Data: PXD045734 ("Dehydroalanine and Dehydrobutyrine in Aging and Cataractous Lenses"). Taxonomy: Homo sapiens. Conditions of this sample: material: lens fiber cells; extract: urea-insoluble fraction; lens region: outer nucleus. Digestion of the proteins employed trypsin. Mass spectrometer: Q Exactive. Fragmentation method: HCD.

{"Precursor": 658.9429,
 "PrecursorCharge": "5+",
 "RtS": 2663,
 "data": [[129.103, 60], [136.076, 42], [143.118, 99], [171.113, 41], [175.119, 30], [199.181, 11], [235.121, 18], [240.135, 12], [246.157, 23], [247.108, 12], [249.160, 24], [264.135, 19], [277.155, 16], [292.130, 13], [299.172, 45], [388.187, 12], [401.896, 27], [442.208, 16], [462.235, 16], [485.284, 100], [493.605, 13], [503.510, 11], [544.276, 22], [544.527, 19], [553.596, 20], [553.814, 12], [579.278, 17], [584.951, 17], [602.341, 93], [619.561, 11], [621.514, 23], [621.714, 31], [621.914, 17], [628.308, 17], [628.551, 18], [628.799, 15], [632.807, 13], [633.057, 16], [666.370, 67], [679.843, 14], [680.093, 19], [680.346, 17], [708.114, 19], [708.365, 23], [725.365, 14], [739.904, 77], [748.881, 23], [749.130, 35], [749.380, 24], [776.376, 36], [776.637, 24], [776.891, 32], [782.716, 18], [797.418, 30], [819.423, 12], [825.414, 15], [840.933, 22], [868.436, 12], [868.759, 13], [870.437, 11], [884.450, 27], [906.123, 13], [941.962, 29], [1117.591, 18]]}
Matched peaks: 175.119 = y1; 485.284 = y8^2; 553.814 = y9^2; 602.341 = y10^2; 401.896 = y10^3; 666.370 = y12^2; 739.904 = y13^2; 493.605 = y13^3; 797.418 = y14^2; 840.933 = y15^2; 884.450 = y16^2; 941.962 = y17^2; 628.308 = y17^3; 725.365 = y19^3; 782.716 = y21^3; 825.414 = y22^3; 906.123 = y24^3; 171.113 = b2; 299.172 = b3; 462.235 = b4; 1117.591 = b10; 143.118 = a2; 235.121 = internal PH; 249.160 = internal YL-CO; 264.135 = internal QY-CO; 277.155 = internal YL; 292.130 = internal QY; 136.076 = Imm-Y
Sequence: GLQYLLEKGDYKDSSDFGAPHPQVQSVRR, almost certain
Molecular formula: C145H224N42O46
Monoisotopic mass: 3289.6480 Da
Bond coverage: 17 of 28
Protein's organism: Homo sapiens
Neutral mass: 3289.678 Da